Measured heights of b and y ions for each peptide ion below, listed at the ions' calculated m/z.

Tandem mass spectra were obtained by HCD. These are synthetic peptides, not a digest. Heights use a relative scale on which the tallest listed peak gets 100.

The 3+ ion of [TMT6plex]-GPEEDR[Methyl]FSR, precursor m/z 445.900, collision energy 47
175.119 58 y1
262.151 29 y2
287.192 100 b1
290.172 34 y4²⁺
347.685 11 y5²⁺
384.244 5 b2
409.219 41 y3
412.206 6 y6²⁺
513.287 34 b3
525.254 7 y8²⁺
581.291 4 b8²⁺
642.330 10 b4
757.357 7 b5

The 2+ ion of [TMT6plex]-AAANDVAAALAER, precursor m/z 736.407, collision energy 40
175.119 74 y1
301.207 59 b1
304.162 7 y2
372.244 38 b2
375.199 9 y3
443.282 20 b3
488.283 7 y4
557.324 16 b4
559.320 8 y5
630.357 10 y6
672.351 100 b5
701.394 15 y7
771.420 26 b6
800.462 68 y8
842.457 28 b7
913.494 22 b8
915.489 8 y9
984.531 23 b9
1029.532 11 y10
1097.615 6 b10
1100.569 15 y11
1168.652 2 b11
1171.607 22 y12
1297.695 10 b12

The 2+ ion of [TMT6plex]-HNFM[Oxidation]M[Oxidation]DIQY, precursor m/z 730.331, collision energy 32
182.081 6 y1
310.140 6 y2
367.229 11 b1
388.192 28 b4²⁺
423.224 1 y3
461.709 13 b5²⁺
481.272 15 b2
519.223 100 b6²⁺
575.765 5 b7²⁺
628.340 22 b3
639.794 2 b8²⁺
775.376 15 b4
922.411 3 b5
1037.438 23 b6
1150.522 9 b7

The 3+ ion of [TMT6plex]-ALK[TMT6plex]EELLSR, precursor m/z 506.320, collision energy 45
175.119 68 y1
262.151 14 y2
301.207 36 b1
375.235 10 y3
386.278 22 b3²⁺
414.291 19 b2
450.800 38 b4²⁺
488.319 29 y4
515.321 100 b5²⁺
552.335 4 y7²⁺
571.863 20 b6²⁺
608.877 7 y8²⁺
617.362 19 y5
628.405 3 b7²⁺
671.921 9 b8²⁺
746.404 13 y6
1029.635 3 b5

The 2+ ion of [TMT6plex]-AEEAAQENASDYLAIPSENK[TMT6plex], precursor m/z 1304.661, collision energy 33
301.207 3 b1
376.276 7 y1
430.250 6 b2
490.319 7 y2
559.292 8 b3
619.361 3 y3
630.330 8 b4
701.367 10 b5
706.393 2 y4
803.446 100 y5
829.425 9 b6
916.530 11 y6
958.468 10 b7
987.567 11 y7
1072.511 5 b8
1100.651 5 y8
1143.548 6 b9
1230.580 3 b10
1263.715 7 y9
1345.607 11 b11
1378.742 2 y10
1465.774 4 y11
1508.670 4 b12
1621.754 3 b13
1692.791 4 b14
1805.875 5 b15

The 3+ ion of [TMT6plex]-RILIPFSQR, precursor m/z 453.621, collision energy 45
175.119 64 y1
193.639 100 b1²⁺
250.181 28 b2²⁺
303.178 10 y2
306.723 37 b3²⁺
317.669 3 y5²⁺
363.265 19 b4²⁺
386.271 43 b1
390.210 26 y3
411.792 17 b5²⁺
485.326 5 b6²⁺
499.355 13 b2
537.278 38 y4
612.439 22 b3
634.331 65 y5
725.523 8 b4
747.415 5 y6
860.499 5 y7
973.583 3 y8

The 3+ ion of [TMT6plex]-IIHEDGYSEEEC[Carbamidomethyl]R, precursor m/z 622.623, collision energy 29
175.119 8 y1
297.202 45 b3²⁺
335.150 14 y2
343.254 8 b1
361.724 43 b4²⁺
419.237 83 b5²⁺
447.748 100 b6²⁺
456.338 34 b2
464.192 8 y3
529.279 32 b7²⁺
572.795 15 b8²⁺
593.235 23 y4
593.397 29 b3
637.317 12 b9²⁺
701.838 11 b10²⁺
705.765 2 y11²⁺
722.277 26 y5
766.359 9 b11²⁺
809.309 75 y6
894.488 7 b6
972.373 17 y7
1029.394 40 y8
1057.552 3 b7
1144.421 38 y9
1273.464 12 y10

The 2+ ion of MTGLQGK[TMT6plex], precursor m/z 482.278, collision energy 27
233.095 22 b2
290.117 19 b3
337.724 7 y4²⁺
376.276 22 y1
403.201 14 b4
416.758 10 y6²⁺
433.297 100 y2
561.356 86 y3
674.440 8 y4
731.461 29 y5